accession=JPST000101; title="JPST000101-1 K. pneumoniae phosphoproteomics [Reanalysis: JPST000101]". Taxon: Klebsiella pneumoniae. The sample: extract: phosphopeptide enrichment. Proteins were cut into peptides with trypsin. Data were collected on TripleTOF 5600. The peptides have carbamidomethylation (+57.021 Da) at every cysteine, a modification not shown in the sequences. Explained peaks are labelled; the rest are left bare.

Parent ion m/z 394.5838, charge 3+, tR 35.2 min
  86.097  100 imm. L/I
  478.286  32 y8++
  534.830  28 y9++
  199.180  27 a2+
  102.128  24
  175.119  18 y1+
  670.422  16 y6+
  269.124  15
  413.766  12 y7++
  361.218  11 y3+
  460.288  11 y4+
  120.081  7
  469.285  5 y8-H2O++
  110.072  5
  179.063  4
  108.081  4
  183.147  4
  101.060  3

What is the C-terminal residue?
R (arginine).

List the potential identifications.
LIERPIVVSR
Posterior probability: 99%
Competing matches: nothing close

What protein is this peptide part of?
Arsenate reductase (yfgD, A0ABD7NNQ5), residues 93 to 102; it is shared, with other genes numbering 3.

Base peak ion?
m/z 86.097, ion imm. L/I, the immonium ion of leucine or isoleucine.